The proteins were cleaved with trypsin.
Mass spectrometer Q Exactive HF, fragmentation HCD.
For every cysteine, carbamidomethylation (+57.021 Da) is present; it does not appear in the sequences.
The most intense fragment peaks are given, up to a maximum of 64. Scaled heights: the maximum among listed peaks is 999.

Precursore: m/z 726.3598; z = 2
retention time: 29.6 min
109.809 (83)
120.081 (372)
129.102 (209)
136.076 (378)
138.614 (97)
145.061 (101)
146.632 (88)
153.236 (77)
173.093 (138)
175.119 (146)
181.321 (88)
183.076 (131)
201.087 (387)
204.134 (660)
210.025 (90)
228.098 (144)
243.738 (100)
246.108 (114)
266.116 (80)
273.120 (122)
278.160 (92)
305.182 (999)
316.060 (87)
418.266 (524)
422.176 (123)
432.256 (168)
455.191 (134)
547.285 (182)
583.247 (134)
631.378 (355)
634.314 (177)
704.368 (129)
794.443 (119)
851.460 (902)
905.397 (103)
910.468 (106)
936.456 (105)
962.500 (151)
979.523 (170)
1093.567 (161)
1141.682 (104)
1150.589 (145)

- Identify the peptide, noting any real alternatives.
  EATGNQGYNVITGK
Estimated probability: 0.99
Lower-ranked matches: n/a

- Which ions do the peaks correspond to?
  y1-18 (129.102) | imm(Y) (136.076) | a2 (173.093) | b2-18 (183.076) | b2 (201.087) | y2 (204.134) | int(TGN) (273.120) | y3 (305.182) | y4 (418.266) | b5-18 (455.191) | y10^2 (547.285) | b6-18 (583.247) | y6 (631.378) | y7 (794.443) | y8 (851.460) | y9-17 (962.500) | y9 (979.523) | y10 (1093.567) | y11 (1150.589)

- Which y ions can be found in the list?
  y2, y3, y4, y6, y7, y8, y9, y10 and y11.

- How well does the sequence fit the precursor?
  theoretical_mz=726.3599; error=-0.1 ppm.